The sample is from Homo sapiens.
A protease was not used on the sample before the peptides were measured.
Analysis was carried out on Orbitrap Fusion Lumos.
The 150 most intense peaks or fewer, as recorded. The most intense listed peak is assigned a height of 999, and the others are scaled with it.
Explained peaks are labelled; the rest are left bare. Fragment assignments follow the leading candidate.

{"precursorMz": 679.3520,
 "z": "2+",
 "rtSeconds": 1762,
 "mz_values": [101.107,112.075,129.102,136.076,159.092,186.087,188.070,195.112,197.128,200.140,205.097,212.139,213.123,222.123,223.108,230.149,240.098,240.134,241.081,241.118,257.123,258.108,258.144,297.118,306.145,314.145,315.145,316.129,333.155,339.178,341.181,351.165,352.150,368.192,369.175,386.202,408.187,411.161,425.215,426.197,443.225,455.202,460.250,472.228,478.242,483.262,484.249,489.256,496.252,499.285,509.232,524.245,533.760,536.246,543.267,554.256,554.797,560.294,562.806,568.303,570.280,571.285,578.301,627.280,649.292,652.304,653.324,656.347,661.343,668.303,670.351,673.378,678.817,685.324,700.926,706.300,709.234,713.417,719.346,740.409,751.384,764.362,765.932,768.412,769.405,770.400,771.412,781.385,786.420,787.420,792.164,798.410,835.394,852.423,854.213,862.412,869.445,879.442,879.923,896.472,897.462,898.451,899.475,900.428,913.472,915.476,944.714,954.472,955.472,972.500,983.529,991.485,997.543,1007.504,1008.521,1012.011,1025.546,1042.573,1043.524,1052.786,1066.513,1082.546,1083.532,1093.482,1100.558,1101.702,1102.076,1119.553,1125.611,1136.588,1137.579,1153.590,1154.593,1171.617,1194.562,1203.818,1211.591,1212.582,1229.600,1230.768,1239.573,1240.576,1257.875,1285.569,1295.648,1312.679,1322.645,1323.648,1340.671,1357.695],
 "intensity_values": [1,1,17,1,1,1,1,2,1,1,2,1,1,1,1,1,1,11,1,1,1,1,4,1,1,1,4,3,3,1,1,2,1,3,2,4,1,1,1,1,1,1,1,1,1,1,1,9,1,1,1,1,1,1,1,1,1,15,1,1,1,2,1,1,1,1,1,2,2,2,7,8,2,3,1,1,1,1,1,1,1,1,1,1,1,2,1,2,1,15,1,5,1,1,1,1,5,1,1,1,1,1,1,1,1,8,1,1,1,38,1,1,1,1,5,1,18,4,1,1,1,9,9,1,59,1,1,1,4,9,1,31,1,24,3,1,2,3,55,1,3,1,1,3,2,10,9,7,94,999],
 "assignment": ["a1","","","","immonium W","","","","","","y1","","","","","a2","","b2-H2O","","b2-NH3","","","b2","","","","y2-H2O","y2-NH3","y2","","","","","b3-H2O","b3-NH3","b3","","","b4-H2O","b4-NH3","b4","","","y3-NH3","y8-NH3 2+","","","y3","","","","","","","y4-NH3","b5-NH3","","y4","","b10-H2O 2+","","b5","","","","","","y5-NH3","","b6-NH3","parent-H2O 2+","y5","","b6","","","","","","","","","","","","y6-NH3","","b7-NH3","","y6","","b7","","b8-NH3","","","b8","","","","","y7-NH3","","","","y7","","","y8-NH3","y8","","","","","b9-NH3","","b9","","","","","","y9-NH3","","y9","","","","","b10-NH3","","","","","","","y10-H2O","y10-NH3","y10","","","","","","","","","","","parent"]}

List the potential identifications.
#1 KEQGQNLARQW (99%)